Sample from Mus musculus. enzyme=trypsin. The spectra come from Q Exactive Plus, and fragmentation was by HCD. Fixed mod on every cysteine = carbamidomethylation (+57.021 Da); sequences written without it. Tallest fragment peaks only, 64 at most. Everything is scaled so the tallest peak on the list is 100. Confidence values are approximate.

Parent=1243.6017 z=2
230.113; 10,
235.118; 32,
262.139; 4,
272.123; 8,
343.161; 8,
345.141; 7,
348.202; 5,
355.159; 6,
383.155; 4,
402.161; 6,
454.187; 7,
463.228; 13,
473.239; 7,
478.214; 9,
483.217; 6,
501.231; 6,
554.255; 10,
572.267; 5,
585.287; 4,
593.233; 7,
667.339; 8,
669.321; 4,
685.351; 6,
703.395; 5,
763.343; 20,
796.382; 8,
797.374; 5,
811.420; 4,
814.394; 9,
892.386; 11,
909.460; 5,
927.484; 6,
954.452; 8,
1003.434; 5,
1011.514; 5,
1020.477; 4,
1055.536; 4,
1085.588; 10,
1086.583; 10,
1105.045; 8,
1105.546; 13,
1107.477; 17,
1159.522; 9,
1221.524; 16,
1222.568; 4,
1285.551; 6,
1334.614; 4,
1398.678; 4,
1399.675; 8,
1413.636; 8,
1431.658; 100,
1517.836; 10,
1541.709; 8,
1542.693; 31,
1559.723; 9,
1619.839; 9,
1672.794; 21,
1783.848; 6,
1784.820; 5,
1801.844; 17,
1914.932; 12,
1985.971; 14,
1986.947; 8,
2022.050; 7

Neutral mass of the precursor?
2485.189 Da, the result of (m/z minus 1.00728) times 2.

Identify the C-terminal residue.
K (lysine).

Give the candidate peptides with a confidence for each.
  TQDGVALEIQPLNSQEGLDSEDK	99%

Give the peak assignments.
- b2, 230.113
- y2, 262.139
- int. DGV, 272.123
- int. DGVA, 343.161
- b3, 345.141
- b4, 402.161
- a5, 473.239
- y4, 478.214
- b5-H2O, 483.217
- b5, 501.231
- b6-H2O, 554.255
- b6, 572.267
- y5, 593.233
- b7-H2O, 667.339
- int. PLNSQE, 669.321
- b7, 685.351
- y7, 763.343
- b8-H2O, 796.382
- b8-NH3, 797.374
- b8, 814.394
- y8, 892.386
- b9-H2O, 909.460
- b9, 927.484
- b10, 1055.536
- y10, 1107.477
- y11, 1221.524
- y12, 1334.614
- y13-H2O, 1413.636
- y13, 1431.658
- y14-H2O, 1541.709
- y14-NH3, 1542.693
- y14, 1559.723
- y15, 1672.794
- y16-H2O, 1783.848
- y16-NH3, 1784.820
- y16, 1801.844
- y17, 1914.932
- y18, 1985.971

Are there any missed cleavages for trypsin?
No, none.